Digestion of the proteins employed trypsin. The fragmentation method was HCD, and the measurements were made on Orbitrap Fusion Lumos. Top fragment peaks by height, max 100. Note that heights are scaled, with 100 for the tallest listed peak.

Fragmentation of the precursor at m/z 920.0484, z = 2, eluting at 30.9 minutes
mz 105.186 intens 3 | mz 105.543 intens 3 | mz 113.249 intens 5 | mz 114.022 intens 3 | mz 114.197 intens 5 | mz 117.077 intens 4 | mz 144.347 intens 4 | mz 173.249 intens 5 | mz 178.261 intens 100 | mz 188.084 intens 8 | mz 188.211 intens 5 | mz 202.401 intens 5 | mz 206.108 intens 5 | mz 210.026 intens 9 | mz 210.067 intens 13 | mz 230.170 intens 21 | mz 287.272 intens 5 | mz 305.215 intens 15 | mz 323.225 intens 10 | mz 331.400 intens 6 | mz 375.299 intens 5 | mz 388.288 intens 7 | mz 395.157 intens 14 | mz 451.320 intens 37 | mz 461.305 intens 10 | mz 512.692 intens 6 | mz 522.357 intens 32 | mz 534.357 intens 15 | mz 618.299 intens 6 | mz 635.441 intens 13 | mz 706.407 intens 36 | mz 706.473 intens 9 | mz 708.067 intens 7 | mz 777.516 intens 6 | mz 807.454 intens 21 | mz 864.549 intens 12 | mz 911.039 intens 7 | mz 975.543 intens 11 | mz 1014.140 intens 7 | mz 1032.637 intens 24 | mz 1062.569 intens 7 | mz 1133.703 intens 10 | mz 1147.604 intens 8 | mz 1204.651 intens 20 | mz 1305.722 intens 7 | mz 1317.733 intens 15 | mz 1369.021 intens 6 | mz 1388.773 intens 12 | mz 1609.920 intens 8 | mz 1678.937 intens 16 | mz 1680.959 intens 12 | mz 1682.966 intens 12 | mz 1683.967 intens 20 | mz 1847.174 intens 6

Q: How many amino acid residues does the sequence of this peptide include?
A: Its length is 13 residues.

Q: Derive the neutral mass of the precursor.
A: 1838.082 Da, from (m/z − 1.00728) × 2.

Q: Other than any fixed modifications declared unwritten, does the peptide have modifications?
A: Yes. Modification entry: a TMTpro tag on K2 and a TMTpro tag on K13.

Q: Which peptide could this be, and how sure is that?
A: {"TK(tmtpro)GDTPASAALAK(tmtpro)": "confident"}

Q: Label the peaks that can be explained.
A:
tag ion	305.215
y1	451.320
y2	522.357
b2	534.357
y3	635.441
b4	706.407
y4	706.473
y5	777.516
b5	807.454
y6	864.549
precursor-18^2	911.039
b7	975.543
y8	1032.637
b8	1062.569
b10	1204.651
y11	1305.722
b11	1317.733
b12	1388.773

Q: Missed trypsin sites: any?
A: Missed sites: 1, after K2.

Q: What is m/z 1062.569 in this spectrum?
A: Peak m/z 1062.569 -> b8: the first 8 residues (TKGDTPAS), charge 1+.